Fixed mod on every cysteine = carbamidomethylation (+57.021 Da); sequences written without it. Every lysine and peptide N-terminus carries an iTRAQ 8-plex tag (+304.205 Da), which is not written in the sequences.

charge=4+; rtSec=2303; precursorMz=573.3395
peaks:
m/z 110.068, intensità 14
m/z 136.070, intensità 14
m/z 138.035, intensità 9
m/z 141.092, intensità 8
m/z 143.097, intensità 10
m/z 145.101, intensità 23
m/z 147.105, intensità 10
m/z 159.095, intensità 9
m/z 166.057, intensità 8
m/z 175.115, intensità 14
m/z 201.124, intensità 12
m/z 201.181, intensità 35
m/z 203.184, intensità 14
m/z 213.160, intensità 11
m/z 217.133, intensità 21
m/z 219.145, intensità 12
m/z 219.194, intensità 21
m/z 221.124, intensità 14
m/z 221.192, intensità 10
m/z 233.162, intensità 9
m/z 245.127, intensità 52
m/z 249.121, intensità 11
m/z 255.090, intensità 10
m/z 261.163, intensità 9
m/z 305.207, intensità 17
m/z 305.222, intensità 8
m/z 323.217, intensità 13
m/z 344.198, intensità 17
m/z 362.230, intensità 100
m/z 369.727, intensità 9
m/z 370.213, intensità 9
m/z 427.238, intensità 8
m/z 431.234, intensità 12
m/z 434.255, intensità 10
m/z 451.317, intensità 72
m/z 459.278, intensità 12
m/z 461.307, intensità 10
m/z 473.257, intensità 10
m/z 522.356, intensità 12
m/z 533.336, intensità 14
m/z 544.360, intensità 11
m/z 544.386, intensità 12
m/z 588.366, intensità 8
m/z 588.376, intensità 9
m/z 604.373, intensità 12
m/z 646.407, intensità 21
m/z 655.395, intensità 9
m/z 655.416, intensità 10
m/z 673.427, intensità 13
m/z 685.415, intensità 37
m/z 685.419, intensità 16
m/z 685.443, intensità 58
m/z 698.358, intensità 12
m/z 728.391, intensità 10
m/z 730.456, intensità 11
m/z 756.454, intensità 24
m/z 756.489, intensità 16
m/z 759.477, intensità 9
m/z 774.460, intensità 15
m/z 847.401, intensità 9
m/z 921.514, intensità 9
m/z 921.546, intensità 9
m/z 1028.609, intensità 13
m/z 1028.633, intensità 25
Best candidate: GPITTFIVEPFVPHK, probability 99%
Modifications: only the fixed ones | Molecular formula: C96[13C]14H172N24[15N]2O26 | Calculated mass: 2289.3346 Da | Mass error: -2.5 ppm | Share of listed intensity explained: 35% | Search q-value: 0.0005 | Species: Arachis hypogaea | Neutral mass: 2289.329 Da | Order not fixed by the main ion series: I3-T4, I7-E9, P10-V12
Interpreted peaks:
- H immonium, 110.068
- int. PFV, 344.198
- b1, 362.230
- y1, 451.317
- b2, 459.278
- a3, 544.386
- y2, 588.376
- b4-H2O, 655.416
- b4, 673.427
- y9^2, 685.415
- y3, 685.419
- b5-H2O, 756.454
- b5, 774.460
- b6, 921.546
- y6, 1028.609

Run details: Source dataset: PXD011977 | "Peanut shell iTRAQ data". Sample from Arachis hypogaea. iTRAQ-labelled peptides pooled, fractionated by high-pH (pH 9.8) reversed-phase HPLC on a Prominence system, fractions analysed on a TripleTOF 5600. Sample details: run type: fraction series; material: shell; extract: high-pH reversed-phase peptide fraction; itraq channels: mixed treatment conditions. The protease here was trypsin. Data acquired on TripleTOF 5600.